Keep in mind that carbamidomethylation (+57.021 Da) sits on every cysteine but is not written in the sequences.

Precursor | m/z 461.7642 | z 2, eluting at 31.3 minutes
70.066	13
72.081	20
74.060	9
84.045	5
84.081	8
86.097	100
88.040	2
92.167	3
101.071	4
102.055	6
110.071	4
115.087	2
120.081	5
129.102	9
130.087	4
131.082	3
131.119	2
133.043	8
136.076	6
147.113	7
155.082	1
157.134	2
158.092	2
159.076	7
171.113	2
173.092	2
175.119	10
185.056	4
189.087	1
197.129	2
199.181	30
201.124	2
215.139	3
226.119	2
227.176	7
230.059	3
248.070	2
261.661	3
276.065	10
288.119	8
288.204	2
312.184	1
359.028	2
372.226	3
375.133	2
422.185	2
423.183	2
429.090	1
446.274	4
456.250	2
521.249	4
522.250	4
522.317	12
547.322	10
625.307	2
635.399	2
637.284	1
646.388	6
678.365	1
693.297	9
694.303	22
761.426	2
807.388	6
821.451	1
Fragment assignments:
175.119 y1+ +R
288.204 y2+ +L
522.317 y4+ +PH
261.661 y4++
635.399 y5+ +L
159.076 b2+ +TG
288.119 b3+ +E
158.092 y1-NH3+
74.060 a1+
131.082 a2+
70.066 immonium P
84.045 immonium E-H2O
86.097 immonium L/I
102.055 immonium E
110.071 immonium H
Putative peptide: TGELPHLR
Confidence in the match: very strong, 99%
Other possibilities: none close
Formula: C40H67N13O12
Calculated mass: 921.5032 Da
Error: +11.5 ppm
Explained intensity: 43%
Source protein: Unconventional myosin-Va (Myo5a, Q99104)
Position in protein: 56-63
Protein's organism: Mus musculus

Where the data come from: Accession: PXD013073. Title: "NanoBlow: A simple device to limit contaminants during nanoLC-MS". Organism of origin: Mus musculus. The sample: material: brain tryptic digest; dose: 100 ng peptide injected. The digestion used trypsin. Fragment spectra were generated by HCD and measured on Q Exactive.